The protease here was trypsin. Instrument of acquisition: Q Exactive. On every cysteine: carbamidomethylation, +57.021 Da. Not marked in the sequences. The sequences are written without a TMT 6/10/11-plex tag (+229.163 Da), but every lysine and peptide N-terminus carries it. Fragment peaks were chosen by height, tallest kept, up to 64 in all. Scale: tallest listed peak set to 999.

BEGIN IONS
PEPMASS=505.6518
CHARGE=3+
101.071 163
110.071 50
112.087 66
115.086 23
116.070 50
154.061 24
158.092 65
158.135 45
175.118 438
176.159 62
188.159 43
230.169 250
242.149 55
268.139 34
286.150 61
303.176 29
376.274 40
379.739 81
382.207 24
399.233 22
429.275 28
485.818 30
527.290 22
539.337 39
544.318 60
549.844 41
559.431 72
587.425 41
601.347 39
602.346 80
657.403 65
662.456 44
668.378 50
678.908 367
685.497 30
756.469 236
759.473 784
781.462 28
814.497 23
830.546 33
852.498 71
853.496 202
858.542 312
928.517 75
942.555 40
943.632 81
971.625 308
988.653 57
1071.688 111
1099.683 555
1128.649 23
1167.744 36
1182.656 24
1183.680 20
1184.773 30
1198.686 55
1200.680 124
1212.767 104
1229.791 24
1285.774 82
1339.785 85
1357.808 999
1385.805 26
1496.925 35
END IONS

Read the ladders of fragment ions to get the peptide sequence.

Since the precursor at m/z 505.6518 has charge 3+, its neutral mass is 1513.934 Da.

y fragments, read from the C-terminus, starting with one water and one proton (19.018):
y1 175.118: +156.100 = R
y2 303.176: +128.058 = Q
y4 544.318: +241.142 = a gap that fits L/I + Q (order open)
y5 657.403: +113.085 = L/I
y6 756.469: +99.066 = V
y8 928.517: +172.048 = a gap that fits D + G (order open)
Remaining mass between the last y ion and MH+: 586.42 = K(+229.16) with the terminal +229.16

b series read N-terminus first; origin at a proton (1.007):
b1 587.425: +586.418 = K(+229.16) with the terminal +229.16
b3 759.473: +172.048 = a gap that fits D + G (order open)
b4 858.542: +99.069 = V
b5 971.625: +113.083 = L/I
b6 1099.683: +128.058 = Q
b7 1212.767: +113.084 = L/I
The last b ion falls 284.16 short of MH+ minus water, which corresponds to a gap that fits Q + R (order open)

From these steps alone: K{172.048}VLQLQR. Each L may be isoleucine.

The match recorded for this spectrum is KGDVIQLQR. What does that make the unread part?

172.048: GD, 172.048 by calculation
Peptide mass: 1513.935 Da (calculated).

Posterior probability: 99%
Assigned peaks: 101.07: Q immonium; 112.09: R-NH3 immonium; 158.09: y1-NH3; 175.12: y1; 230.17: cleaved tag; 242.15: int(IQ); 286.15: y2-NH3; 303.18: y2; 399.23: y3-NH3; 527.29: y4-NH3; 544.32: y4; 559.43: a1; 587.43: b1; 657.40: y5; 756.47: y6; 759.47: b3; 830.55: a4; 858.54: b4; 928.52: y8; 943.63: a5; 971.63: b5; 1071.69: a6; 1099.68: b6; 1184.77: a7; 1212.77: b7